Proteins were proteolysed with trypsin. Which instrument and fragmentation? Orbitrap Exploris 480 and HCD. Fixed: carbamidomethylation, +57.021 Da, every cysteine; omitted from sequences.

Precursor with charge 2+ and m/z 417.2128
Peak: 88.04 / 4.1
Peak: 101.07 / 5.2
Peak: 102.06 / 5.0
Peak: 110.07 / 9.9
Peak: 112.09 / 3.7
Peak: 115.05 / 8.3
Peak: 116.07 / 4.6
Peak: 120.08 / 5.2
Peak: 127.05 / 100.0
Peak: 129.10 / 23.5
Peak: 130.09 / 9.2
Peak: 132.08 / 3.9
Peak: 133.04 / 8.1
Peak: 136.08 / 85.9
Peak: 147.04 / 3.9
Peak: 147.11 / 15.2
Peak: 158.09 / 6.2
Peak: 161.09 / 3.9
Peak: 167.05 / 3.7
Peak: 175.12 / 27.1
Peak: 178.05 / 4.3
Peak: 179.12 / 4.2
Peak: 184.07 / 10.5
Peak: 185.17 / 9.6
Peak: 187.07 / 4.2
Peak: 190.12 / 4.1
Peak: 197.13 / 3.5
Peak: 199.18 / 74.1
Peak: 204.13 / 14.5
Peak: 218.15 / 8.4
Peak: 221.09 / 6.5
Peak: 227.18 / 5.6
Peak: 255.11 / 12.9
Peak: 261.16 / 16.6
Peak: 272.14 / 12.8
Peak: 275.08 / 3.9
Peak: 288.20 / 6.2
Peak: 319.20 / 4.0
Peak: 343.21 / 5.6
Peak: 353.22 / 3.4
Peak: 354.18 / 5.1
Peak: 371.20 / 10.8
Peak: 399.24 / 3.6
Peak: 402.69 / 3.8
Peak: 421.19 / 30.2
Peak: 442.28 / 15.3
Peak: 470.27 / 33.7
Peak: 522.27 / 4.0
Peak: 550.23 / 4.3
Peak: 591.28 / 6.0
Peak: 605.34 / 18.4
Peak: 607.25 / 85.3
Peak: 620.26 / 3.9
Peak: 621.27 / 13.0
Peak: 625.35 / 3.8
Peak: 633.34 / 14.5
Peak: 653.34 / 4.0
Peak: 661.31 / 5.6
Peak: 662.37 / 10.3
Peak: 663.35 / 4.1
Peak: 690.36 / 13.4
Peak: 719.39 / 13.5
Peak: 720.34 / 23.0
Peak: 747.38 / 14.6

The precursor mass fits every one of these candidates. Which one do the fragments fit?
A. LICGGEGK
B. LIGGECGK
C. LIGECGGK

LIGECGGK, candidate C.

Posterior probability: 99%
Ions assigned: 607.25 [y6], 199.18 [a2], 421.19 [y4], 129.10 [y1-H2O], 720.34 [y7], 261.16 [y3], 147.11 [y1], 204.13 [y2], 130.09 [y1-NH3], 133.04 [Imm-C(cam)], 227.18 [b2], 102.06 [Imm-E], 550.23 [y5], 275.08 [int. CGG]